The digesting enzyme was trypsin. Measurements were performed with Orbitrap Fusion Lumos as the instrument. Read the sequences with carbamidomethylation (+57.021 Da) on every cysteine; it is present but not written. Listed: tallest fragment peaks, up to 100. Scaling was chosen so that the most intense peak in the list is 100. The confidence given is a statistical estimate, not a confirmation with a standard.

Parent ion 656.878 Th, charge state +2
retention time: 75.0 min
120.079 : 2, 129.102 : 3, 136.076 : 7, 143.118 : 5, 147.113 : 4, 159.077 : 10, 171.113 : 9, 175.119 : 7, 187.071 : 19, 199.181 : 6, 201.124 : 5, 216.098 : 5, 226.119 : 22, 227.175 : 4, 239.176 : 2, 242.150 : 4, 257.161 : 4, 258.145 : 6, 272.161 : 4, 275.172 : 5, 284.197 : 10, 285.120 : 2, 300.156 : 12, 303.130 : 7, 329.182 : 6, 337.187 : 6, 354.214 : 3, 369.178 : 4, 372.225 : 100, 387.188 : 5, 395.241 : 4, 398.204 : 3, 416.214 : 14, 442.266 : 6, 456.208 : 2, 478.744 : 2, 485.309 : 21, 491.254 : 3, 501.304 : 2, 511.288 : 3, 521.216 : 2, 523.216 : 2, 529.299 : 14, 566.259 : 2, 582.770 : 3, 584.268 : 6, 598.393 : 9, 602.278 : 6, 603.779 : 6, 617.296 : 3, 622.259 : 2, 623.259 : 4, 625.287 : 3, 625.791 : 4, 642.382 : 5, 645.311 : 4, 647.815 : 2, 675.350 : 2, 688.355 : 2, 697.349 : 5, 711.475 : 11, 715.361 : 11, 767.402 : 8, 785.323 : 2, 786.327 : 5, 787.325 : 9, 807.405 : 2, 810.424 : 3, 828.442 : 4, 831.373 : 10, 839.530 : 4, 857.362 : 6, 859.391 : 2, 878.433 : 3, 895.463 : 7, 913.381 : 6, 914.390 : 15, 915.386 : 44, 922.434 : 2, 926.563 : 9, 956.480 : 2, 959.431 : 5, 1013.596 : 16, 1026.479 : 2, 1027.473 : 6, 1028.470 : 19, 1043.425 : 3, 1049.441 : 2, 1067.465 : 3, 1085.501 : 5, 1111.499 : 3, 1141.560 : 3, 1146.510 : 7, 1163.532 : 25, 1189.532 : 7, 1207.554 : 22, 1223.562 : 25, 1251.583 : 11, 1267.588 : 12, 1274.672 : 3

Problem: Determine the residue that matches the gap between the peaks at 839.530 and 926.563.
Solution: Peak-to-peak difference 87.033; matches serine (S), residue mass 87.032.

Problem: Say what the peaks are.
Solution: 147.11 is y1 +K | 275.17 is y2 +Q | 372.23 is y3 +P | 485.31 is y4 +I | 598.39 is y5 +I | 711.48 is y6 +I | 839.53 is y7 +Q | 926.56 is y8 +S | 1013.60 is y9 +S | 187.07 is b2 +DA | 300.16 is b3 +L | 387.19 is b4 +S | 602.28 is b6 +SQ | 715.36 is b7 +I | 828.44 is b8 +I | 129.10 is y1-H2O | 257.16 is y2-H2O | 258.15 is y2-NH3 | 354.21 is y3-H2O | 369.18 is b4-H2O | 456.21 is b5-H2O | 584.27 is b6-H2O | 697.35 is b7-H2O | 159.08 is a2 | 272.16 is a3 | 285.12 is int. SSQ-H2O | 303.13 is int. SSQ | 329.18 is int. SQI | 416.21 is int. LSSQ | 442.27 is int. SQII

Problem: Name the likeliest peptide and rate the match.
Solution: DALSSQIIIPQK
Match confidence: 99%
Likely also present: GLLLGAYTGCER/2 at m/z 655.33, with 171.11 is b2 | 175.12 is y1 | 284.20 is b3 | 521.22 is y4 | 622.26 is y5 | 785.32 is y6 | 913.38 is y8